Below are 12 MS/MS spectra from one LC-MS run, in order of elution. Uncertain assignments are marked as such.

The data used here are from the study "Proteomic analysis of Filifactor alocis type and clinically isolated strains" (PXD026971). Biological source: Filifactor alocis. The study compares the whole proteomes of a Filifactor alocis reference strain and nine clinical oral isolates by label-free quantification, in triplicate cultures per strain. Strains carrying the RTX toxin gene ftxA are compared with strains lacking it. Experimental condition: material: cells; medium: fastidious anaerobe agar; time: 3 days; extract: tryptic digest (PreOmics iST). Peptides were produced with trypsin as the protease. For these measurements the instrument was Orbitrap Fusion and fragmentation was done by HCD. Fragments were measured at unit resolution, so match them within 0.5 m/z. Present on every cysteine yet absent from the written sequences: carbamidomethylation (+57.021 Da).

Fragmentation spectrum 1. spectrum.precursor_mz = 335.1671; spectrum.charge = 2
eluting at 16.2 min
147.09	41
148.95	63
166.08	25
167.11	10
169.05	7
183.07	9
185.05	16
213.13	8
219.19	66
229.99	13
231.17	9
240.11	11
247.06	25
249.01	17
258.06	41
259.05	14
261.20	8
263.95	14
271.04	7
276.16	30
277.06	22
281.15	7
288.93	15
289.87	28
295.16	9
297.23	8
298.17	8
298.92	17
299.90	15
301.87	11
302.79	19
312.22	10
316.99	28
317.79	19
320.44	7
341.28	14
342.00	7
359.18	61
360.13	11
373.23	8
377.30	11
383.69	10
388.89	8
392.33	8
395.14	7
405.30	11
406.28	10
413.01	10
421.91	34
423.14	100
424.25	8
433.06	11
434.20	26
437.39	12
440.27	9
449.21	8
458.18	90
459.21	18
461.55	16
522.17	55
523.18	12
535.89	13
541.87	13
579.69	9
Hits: not identified

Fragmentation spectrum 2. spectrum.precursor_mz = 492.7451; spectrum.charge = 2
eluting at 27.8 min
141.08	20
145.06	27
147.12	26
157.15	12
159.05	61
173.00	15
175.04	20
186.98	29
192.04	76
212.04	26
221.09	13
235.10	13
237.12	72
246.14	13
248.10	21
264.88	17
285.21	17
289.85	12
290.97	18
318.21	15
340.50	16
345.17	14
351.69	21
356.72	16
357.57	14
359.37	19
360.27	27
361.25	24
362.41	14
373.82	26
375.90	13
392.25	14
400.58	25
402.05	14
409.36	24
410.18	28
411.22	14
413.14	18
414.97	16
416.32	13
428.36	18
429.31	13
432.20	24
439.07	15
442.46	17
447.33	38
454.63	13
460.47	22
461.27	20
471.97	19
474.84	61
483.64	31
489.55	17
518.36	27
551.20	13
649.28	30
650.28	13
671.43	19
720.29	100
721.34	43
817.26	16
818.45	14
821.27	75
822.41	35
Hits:
#1 YTACQITK | high, 95%
Peak assignments: 147.12 y1, 248.10 y2, 649.28 y5, 720.29 y6, 821.27 y7, 237.12 a2, 483.64 parent-H2O++, 650.28 y5 M+1, 721.34 y6 M+1, 822.41 y7 M+1

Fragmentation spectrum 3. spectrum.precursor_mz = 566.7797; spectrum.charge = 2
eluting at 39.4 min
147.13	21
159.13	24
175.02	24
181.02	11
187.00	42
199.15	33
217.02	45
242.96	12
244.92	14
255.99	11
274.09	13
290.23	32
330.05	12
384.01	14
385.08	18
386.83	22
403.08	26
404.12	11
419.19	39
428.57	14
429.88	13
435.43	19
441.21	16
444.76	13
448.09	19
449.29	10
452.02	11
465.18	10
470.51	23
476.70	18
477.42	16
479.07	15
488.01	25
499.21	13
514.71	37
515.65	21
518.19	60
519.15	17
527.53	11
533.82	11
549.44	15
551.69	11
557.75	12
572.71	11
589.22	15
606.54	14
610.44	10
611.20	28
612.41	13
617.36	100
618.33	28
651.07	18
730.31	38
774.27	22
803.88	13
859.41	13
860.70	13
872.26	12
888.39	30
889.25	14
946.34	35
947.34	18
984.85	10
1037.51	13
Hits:
#1 GESEIVVEDR | very high, 99%
Peak assignments: 175.02 y1, 290.23 y2, 419.19 y3, 518.19 y4, 617.36 y5, 730.31 y6, 859.41 y7, 946.34 y8, 187.00 b2, 274.09 b3, 403.08 b4, 255.99 b3-H2O, 385.08 b4-H2O, 557.75 parent-H2O++, 519.15 y4 M+1, 618.33 y5 M+1, 947.34 y8 M+1

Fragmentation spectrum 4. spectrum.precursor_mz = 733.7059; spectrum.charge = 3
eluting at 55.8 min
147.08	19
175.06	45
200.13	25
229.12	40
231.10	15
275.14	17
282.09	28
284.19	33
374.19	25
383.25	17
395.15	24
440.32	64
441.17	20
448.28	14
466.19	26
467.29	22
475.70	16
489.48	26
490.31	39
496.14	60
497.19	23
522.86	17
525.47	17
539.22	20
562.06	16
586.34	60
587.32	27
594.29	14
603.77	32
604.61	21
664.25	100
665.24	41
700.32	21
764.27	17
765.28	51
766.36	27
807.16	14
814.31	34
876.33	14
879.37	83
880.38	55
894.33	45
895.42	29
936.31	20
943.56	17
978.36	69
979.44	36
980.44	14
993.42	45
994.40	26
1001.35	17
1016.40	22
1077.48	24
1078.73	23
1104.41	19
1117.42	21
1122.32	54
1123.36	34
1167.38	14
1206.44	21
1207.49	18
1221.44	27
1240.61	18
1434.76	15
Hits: no reliable match

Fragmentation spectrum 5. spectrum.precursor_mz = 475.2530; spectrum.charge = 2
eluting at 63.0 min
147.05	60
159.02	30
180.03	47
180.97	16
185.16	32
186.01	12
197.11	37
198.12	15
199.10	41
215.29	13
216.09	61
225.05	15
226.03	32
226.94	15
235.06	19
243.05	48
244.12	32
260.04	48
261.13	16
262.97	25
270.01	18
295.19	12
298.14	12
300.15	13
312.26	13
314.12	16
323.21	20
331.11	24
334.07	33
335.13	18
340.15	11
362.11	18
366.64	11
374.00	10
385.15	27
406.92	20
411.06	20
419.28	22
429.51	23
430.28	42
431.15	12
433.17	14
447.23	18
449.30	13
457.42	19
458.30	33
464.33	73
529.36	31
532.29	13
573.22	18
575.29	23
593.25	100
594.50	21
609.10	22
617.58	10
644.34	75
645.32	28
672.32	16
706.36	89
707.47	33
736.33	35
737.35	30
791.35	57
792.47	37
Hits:
#1 NELEGFLK | very high, 98%
Peak assignments: 147.05 y1, 260.04 y2, 464.33 y4, 593.25 y5, 706.36 y6, 447.23 y4-NH3, 575.29 y5-H2O, 226.03 b2-H2O, 340.15 b3-NH3, 672.32 b6-H2O, 216.09 a2, 707.47 y6 M+1

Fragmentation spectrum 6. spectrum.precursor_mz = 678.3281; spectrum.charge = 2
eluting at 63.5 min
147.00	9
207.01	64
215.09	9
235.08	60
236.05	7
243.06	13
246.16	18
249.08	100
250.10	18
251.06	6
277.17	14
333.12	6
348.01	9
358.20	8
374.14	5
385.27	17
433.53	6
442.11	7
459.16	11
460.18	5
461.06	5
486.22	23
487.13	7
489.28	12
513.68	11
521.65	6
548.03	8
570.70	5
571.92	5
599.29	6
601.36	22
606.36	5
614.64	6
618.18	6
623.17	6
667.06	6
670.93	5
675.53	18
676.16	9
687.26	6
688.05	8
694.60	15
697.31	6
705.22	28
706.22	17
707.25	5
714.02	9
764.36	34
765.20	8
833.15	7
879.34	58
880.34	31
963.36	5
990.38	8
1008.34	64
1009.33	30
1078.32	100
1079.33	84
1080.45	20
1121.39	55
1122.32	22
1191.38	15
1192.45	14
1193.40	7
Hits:
#1 AYLEDYDTPIR | very high, 99%
Peak assignments: 385.27 y3, 486.22 y4, 601.36 y5, 764.36 y6, 879.34 y7, 1008.34 y8, 1121.39 y9, 235.08 b2, 348.01 b3, 990.38 y8-H2O, 459.16 b4-H2O, 207.01 a2, 487.13 y4 M+1, 765.20 y6 M+1, 880.34 y7 M+1, 1009.33 y8 M+1, 1122.32 y9 M+1

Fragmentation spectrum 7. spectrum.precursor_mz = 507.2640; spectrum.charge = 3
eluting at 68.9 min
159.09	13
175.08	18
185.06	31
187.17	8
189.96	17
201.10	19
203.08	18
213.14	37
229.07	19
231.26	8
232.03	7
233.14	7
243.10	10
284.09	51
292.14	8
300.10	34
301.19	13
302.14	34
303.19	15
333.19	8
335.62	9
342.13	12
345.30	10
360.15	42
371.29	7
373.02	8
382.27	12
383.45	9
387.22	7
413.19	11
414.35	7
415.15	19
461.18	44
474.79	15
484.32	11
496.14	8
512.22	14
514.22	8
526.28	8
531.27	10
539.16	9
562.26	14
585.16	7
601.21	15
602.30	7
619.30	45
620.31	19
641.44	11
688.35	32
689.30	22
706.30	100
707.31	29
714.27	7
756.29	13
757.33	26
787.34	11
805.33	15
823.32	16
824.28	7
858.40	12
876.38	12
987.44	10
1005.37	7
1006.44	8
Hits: not identified

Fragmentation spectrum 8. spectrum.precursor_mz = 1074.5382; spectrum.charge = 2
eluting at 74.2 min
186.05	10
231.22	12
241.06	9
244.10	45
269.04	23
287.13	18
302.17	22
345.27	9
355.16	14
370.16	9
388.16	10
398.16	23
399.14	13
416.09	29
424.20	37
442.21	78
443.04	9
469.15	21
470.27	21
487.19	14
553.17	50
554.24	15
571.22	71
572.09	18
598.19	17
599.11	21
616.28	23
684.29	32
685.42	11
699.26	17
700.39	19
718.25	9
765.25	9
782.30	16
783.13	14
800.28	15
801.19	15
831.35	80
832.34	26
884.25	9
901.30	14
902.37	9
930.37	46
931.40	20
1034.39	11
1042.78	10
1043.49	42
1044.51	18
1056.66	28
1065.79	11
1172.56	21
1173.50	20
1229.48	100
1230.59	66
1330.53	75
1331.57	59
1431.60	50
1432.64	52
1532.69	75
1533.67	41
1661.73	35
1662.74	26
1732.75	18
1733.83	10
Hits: no confident match

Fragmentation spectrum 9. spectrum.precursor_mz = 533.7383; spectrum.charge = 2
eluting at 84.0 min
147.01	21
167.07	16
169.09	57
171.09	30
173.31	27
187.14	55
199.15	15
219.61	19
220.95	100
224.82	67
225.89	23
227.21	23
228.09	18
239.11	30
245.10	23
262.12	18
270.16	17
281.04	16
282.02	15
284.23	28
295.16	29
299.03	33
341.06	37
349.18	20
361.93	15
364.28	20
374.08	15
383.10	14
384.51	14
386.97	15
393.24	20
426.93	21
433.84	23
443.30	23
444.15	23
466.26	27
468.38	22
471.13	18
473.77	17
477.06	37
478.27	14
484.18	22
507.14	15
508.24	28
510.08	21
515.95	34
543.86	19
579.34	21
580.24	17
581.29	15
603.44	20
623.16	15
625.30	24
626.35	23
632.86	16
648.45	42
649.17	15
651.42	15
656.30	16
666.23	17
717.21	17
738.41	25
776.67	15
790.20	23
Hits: no peptide assigned

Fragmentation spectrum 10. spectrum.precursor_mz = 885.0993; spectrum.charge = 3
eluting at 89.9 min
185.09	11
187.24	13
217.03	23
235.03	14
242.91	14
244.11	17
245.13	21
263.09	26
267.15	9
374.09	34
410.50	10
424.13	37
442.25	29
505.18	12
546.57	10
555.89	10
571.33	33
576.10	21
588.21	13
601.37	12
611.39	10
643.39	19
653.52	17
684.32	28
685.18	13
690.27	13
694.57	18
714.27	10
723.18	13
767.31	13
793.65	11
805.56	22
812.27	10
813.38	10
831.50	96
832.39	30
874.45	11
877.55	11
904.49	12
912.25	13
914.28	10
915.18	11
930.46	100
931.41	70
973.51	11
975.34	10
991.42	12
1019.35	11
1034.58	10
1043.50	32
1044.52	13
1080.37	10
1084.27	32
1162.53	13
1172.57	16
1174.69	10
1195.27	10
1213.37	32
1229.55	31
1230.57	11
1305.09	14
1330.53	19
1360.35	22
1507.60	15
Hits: unidentified

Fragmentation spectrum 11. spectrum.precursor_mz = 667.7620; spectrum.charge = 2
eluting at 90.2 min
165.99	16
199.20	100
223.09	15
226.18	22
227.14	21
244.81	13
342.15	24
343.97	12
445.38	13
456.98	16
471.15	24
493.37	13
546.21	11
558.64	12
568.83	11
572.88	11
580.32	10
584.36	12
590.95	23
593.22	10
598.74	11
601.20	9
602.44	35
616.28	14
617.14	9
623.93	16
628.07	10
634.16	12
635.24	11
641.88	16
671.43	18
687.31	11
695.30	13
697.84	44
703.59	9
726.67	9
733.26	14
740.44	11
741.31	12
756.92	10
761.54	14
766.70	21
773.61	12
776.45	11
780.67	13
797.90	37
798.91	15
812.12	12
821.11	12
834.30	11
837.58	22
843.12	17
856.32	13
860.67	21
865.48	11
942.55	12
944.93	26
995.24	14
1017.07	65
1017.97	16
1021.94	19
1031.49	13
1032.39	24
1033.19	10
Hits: not identified

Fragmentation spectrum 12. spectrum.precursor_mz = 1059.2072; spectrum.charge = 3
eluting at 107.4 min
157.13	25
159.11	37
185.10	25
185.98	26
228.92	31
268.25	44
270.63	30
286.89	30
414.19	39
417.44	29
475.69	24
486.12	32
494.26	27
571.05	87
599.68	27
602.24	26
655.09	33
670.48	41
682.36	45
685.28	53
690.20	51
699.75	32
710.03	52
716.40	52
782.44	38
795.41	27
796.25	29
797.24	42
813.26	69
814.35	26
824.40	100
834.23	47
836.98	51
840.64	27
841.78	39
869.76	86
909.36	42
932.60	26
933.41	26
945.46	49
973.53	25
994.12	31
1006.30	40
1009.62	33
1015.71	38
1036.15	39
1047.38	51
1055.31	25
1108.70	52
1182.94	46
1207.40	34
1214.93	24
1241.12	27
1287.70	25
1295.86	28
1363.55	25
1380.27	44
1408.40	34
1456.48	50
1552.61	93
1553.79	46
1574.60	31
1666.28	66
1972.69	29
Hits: none found